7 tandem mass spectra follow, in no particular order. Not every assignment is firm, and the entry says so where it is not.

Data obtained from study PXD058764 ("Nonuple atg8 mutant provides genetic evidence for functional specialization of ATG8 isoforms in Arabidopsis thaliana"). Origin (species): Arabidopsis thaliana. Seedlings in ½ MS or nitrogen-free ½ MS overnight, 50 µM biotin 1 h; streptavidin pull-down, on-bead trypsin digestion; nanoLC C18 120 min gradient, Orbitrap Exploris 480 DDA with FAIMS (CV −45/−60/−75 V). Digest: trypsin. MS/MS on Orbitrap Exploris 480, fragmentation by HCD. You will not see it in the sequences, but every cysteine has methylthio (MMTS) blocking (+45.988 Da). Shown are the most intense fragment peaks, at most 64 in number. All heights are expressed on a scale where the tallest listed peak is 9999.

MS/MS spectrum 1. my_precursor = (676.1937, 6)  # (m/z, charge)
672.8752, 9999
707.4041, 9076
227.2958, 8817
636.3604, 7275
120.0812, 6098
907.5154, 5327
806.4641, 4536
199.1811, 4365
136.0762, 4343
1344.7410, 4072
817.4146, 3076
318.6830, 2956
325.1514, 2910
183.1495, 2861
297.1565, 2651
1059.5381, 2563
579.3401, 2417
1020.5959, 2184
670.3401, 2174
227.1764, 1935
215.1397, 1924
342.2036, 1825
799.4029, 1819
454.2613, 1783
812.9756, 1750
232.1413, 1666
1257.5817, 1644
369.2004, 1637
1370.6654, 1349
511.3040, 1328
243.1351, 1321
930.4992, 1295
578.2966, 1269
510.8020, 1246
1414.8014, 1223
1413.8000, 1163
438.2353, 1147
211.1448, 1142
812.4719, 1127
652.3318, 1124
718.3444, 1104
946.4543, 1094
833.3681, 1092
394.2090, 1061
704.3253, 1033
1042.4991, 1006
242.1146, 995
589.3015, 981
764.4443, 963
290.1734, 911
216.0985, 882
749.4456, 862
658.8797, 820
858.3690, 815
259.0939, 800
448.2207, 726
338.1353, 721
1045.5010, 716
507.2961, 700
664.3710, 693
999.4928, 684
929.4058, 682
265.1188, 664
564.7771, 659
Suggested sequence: LLDPGSSFLELSQLAGHELYEEPLPS(-18.01)GGIITGIGPIHGR
Estimated probability: 35%
Other candidates: anything else (confidence 65%)
Precursor neutral mass: 4051.119 Da
Matched peaks: 120.0812 is F immonium | 136.0762 is Y immonium | 183.1495 is int. PL-CO | 199.1811 is a2 | 211.1448 is int. PL | 215.1397 is int. IT | 216.0985 is int. SQ | 227.1764 is b2 | 232.1413 is y2 | 242.1146 is int. PGS | 243.1351 is int. LE | 259.0939 is int. EE | 290.1734 is y5²⁺ | 297.1565 is int. S(-18.01)GGI | 318.6830 is y6²⁺ | 342.2036 is b3 | 369.2004 is y3 | 394.2090 is int. PS(-18.01)GGI | 454.2613 is y9²⁺ | 507.2961 is int. PS(-18.01)GGII | 510.8020 is y10²⁺ | 511.3040 is y10²⁺ M+1 | 579.3401 is y5 | 589.3015 is int. PGSSFL | 636.3604 is y6 | 652.3318 is b7-H2O | 658.8797 is y14²⁺ | 670.3401 is b7 | 707.4041 is y15²⁺ | 749.4456 is y7 | 799.4029 is b8-H2O | 806.4641 is y8 | 812.4719 is y17²⁺ | 812.9756 is y17²⁺ M+1 | 817.4146 is b8 | 907.5154 is y9 | 930.4992 is b9 | 1020.5959 is y10 | 1059.5381 is b10 | 1413.8000 is y15 | 1414.8014 is y15 M+1

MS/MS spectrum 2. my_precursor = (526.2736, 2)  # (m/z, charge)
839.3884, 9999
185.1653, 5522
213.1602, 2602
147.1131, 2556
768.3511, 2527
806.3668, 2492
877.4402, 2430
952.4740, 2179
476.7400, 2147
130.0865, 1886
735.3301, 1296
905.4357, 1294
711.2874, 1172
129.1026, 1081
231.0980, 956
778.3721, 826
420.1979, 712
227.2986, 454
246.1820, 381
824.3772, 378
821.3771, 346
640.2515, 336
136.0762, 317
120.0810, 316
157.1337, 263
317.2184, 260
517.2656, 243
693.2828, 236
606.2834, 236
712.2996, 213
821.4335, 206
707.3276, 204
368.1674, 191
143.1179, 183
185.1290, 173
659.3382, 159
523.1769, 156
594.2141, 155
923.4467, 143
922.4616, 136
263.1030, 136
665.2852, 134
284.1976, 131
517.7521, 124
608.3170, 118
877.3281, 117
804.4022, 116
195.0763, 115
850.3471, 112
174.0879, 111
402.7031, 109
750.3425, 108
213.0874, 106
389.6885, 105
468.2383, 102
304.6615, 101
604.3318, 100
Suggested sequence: VLAGGGEEAVK, carrying a sodium ion in place of a proton (+21.982 Da) at an undetermined site
Estimated probability: 90%
Other candidates: none in contention
Precursor neutral mass: 1050.533 Da
Matched peaks: 129.1026 is y1-H2O | 130.0865 is y1-NH3 | 147.1131 is y1 | 157.1337 is int. LA-CO | 185.1290 is int. LA | 185.1653 is a2 | 213.1602 is b2 | 246.1820 is y2 | 284.1976 is b3 | 317.2184 is y3 | 420.1979 is y9²⁺ | 476.7400 is y10²⁺ | 517.2656 is p-H2O²⁺ | 735.3301 is b8 | 750.3425 is y8-H2O | 768.3511 is y8 | 778.3721 is a9 | 806.3668 is b9 | 821.3771 is y9-H2O | 839.3884 is y9 | 877.4402 is a10 | 905.4357 is b10 | 952.4740 is y10

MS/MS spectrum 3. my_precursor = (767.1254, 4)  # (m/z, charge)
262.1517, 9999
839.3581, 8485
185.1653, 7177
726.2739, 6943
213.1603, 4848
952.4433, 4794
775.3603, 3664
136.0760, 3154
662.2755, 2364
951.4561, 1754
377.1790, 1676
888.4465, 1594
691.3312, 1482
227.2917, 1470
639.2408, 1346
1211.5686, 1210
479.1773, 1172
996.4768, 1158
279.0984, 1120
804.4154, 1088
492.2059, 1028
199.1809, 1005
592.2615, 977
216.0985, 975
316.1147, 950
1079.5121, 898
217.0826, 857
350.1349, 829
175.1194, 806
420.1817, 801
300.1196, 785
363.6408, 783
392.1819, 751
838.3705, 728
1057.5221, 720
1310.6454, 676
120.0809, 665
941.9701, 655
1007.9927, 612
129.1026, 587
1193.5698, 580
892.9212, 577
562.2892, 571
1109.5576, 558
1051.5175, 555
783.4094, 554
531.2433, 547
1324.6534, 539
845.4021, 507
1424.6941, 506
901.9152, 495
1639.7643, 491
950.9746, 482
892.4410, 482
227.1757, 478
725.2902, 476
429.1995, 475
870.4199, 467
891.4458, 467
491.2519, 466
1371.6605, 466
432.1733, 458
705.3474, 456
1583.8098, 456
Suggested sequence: VLYDAEISQIHQSVTDTNVILSM(+15.99)DN(+0.98)SR
Estimated probability: 99%
Other candidates: none in contention
Intensity explained: 82% | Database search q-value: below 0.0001 | Precursor neutral mass: 3064.472 Da
Matched peaks: 136.0760 is Y immonium | 175.1194 is y1 | 185.1653 is a2 | 199.1809 is int. IL-CO | 213.1603 is b2 | 216.0985 is int. SQ | 217.0826 is int. TD | 227.1757 is int. IL | 262.1517 is y2 | 279.0984 is int. YD | 316.1147 is int. DAE | 350.1349 is int. YDA | 363.6408 is y6²⁺ | 377.1790 is y3 | 392.1819 is int. LYD | 420.1817 is y7²⁺ | 429.1995 is int. DAEI | 432.1733 is int. TDTN | 479.1773 is int. YDAE | 491.2519 is b4 | 492.2059 is y4 | 562.2892 is b5 | 639.2408 is y5 | 662.2755 is y6-CH4SO | 691.3312 is b6 | 726.2739 is y6 | 775.3603 is y7-CH4SO | 783.4094 is b14-H2O²⁺ | 804.4154 is b7 | 839.3581 is y7 | 888.4465 is y8-CH4SO | 891.4458 is b8 | 892.4410 is b8 M+1 | 941.9701 is b17-H2O²⁺ | 950.9746 is b17²⁺ | 952.4433 is y8 | 1007.9927 is b18²⁺ | 1051.5175 is y9 | 1057.5221 is b19²⁺ | 1079.5121 is y19-NH3²⁺ | 1583.8098 is b14

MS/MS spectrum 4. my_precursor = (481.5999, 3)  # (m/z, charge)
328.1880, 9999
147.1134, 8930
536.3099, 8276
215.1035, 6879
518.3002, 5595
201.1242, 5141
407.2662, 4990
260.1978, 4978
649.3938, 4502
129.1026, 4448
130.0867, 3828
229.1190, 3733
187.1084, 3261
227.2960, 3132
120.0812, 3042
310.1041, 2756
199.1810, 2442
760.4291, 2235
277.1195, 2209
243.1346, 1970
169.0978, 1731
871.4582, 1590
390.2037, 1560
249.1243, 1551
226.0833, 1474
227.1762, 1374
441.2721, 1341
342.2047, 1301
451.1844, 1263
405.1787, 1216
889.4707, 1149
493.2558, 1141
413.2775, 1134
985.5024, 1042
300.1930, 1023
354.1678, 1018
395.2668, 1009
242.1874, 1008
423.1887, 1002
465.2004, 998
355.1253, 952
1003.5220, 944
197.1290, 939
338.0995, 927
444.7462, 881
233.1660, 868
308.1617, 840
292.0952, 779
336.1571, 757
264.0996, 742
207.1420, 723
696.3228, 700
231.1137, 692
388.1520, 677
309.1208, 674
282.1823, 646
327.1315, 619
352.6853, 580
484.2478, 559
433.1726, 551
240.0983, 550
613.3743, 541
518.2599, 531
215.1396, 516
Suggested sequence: VDLLNQE(-18.01)IEFLK
Estimated probability: 90%
Other candidates: none in contention
Intensity explained: 78% | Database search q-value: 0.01 | Precursor neutral mass: 1441.778 Da
Matched peaks: 120.0812 is F immonium | 129.1026 is y1-H2O | 130.0867 is y1-NH3 | 147.1134 is y1 | 187.1084 is a2 | 199.1810 is int. LL-CO | 201.1242 is int. DL-CO | 215.1035 is b2 | 215.1396 is int. IE-CO | 227.1762 is int. LL | 229.1190 is int. DL | 240.0983 is int. QE(-18.01) | 242.1874 is y2-H2O | 243.1346 is int. IE | 249.1243 is int. EF-CO | 260.1978 is y2 | 277.1195 is int. EF | 300.1930 is a3 | 328.1880 is b3 | 336.1571 is int. E(-18.01)IE-H2O | 342.2047 is int. DLL | 354.1678 is int. E(-18.01)IE | 390.2037 is int. IEF | 407.2662 is y3 | 413.2775 is a4 | 441.2721 is b4 | 444.7462 is y7²⁺ | 493.2558 is y8-NH3²⁺ | 518.3002 is y4-H2O | 536.3099 is y4 | 649.3938 is y5 | 760.4291 is y6 | 871.4582 is y7-NH3 | 985.5024 is y8-NH3

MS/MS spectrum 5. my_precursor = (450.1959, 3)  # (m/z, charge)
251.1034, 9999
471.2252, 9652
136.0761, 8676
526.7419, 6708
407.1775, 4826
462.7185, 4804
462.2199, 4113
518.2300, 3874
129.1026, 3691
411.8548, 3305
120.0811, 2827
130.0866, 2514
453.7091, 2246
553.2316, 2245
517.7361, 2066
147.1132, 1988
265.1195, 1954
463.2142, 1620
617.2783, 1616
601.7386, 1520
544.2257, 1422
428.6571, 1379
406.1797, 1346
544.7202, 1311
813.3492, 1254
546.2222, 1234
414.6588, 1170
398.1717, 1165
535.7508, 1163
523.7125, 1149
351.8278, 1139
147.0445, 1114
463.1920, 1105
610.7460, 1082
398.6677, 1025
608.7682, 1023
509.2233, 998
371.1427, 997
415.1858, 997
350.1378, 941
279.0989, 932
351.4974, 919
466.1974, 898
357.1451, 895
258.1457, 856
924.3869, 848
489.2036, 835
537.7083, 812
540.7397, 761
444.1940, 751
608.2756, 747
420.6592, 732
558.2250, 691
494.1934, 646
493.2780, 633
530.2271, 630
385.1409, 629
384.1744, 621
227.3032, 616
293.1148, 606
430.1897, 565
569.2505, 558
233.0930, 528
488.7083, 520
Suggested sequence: DYEPAIEAFQK plus a calcium ion in place of two protons (+37.947 Da), site not determined
Estimated probability: 90%
Other candidates: none in contention
Precursor neutral mass: 1347.566 Da
Matched peaks: 120.0811 is F immonium | 129.1026 is y1-H2O | 130.0866 is y1-NH3 | 136.0761 is Y immonium | 147.1132 is y1 | 251.1034 is a2 | 258.1457 is y2-NH3 | 265.1195 is int. YE-CO | 279.0989 is b2 | 293.1148 is int. YE | 411.8548 is y10³⁺ | 444.1940 is p-H2O³⁺ | 462.2199 is y8-H2O²⁺ | 462.7185 is y8-H2O²⁺ M+1 | 471.2252 is y8²⁺ | 493.2780 is y4 | 526.7419 is y9-H2O²⁺ | 535.7508 is y9²⁺ | 558.2250 is b5-H2O | 608.2756 is y10-H2O²⁺ | 608.7682 is y10-NH3²⁺ | 617.2783 is y10²⁺

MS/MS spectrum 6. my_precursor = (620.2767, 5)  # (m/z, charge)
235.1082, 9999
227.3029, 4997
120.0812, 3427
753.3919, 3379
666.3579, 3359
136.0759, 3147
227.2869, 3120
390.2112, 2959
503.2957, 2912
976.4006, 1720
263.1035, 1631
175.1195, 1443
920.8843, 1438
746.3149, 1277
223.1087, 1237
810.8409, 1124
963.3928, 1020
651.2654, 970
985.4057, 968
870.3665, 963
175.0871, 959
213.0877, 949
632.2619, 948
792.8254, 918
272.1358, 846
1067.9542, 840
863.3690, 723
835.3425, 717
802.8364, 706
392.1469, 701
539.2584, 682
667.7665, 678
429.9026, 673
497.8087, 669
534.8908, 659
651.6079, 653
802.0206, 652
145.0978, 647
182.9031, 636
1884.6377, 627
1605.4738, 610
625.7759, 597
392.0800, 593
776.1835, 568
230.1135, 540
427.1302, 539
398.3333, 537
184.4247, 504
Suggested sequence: DFETAIQHYSTAIEIDDEDISYLTNR + a calcium ion in place of two protons (+37.947 Da) (site open)
Estimated probability: 40%
Other candidates: anything else (confidence 60%)
Precursor neutral mass: 3096.347 Da
Matched peaks: 120.0812 is F immonium | 136.0759 is Y immonium | 175.1195 is y1 | 235.1082 is a2 | 263.1035 is b2 | 272.1358 is y2-NH3 | 390.2112 is y3 | 392.1469 is b3 | 503.2957 is y4 | 632.2619 is y10²⁺ | 666.3579 is y5 | 746.3149 is y12²⁺ | 753.3919 is y6 | 810.8409 is y13²⁺ | 985.4057 is b17-H2O²⁺

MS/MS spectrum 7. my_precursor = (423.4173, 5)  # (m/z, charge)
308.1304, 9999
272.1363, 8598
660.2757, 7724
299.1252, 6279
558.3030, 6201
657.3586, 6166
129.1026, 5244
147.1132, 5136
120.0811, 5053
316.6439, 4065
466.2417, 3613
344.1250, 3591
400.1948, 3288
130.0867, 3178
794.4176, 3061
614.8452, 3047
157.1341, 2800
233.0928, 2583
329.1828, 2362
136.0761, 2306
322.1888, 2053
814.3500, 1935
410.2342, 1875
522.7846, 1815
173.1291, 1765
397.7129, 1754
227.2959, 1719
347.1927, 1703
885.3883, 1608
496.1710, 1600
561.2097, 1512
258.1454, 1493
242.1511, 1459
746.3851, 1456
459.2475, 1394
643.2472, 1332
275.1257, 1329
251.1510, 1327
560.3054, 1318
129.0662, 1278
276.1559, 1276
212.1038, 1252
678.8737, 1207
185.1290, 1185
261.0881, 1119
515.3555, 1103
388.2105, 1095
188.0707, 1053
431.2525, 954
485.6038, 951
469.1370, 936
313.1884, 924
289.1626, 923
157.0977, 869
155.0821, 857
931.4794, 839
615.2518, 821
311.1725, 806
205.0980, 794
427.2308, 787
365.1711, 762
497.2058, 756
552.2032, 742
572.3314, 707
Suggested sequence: RDQN(-17.03)YPGAIAIHHPNVAEK
Estimated probability: 70%
Other candidates: anything else (confidence 30%)
Precursor neutral mass: 2112.050 Da
Matched peaks: 129.0662 is int. GA | 129.1026 is y1-H2O | 130.0867 is y1-NH3 | 136.0761 is Y immonium | 147.1132 is y1 | 155.0821 is int. PG | 157.1341 is int. AI-CO | 185.1290 is int. AI | 212.1038 is int. PN | 233.0928 is int. N(-17.03)Y-CO | 242.1511 is int. GAI | 251.1510 is int. IH | 258.1454 is y2-H2O | 261.0881 is int. N(-17.03)Y | 272.1363 is b2 | 275.1257 is int. HH | 276.1559 is y2 | 311.1725 is int. PNV | 313.1884 is int. GAIA | 322.1888 is int. AIH | 329.1828 is y6²⁺ | 347.1927 is y3 | 388.2105 is int. IHH | 397.7129 is y7²⁺ | 400.1948 is b3 | 410.2342 is y11³⁺ | 459.2475 is int. AIHH | 466.2417 is y8²⁺ | 522.7846 is y9²⁺ | 558.3030 is y10²⁺ | 560.3054 is y5 | 614.8452 is y11²⁺ | 643.2472 is b5-NH3 | 657.3586 is y6 | 660.2757 is b5 | 678.8737 is y13²⁺ | 794.4176 is y7 | 814.3500 is b7 | 885.3883 is b8 | 931.4794 is y8